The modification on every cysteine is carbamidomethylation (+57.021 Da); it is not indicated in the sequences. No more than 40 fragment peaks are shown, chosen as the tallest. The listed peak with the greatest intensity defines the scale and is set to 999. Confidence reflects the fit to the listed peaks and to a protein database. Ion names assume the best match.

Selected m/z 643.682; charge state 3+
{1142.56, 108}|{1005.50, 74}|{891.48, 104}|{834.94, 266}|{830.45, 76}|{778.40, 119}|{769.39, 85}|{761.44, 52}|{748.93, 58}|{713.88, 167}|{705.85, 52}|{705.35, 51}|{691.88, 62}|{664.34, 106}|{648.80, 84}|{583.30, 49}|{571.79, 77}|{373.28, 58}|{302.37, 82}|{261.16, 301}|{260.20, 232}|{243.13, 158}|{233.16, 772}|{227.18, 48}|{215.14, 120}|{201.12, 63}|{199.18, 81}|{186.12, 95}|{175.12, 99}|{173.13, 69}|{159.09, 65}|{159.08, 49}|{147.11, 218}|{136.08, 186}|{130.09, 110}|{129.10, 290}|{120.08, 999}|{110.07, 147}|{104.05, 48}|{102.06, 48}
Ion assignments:
120.08	imm. F
233.16	a2
261.16	b2
129.10	y1-H2O
834.94	y14++
260.20	y2
147.11	y1
713.88	y12++
243.13	internal LE
110.07	imm. H
215.14	internal LE-CO
778.40	y13++
130.09	y1-NH3
1142.56	y9
664.34	y11++
891.48	y15++
186.12	internal GK
769.39	y13-H2O++
199.18	internal LL-CO
571.79	y9++
1005.50	y8
159.09	imm. W
373.28	y3
761.44	y6
102.06	imm. E
104.05	imm. M
227.18	internal LL
Leading candidate: FLLEVGKHDEAWMILK, near certain, 99%
Mods: none
Elemental formula: C91H141N21O23S
Calculated monoisotopic mass: 1928.0230 Da
Backbone bonds with an ion: 11 of 15
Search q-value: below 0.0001
Observed mass: 1928.024 Da

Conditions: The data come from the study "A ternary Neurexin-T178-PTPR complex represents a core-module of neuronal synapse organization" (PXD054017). Organisms in this study: Mus musculus and Rattus norvegicus. Digest: trypsin. Fragment ions were generated by HCD.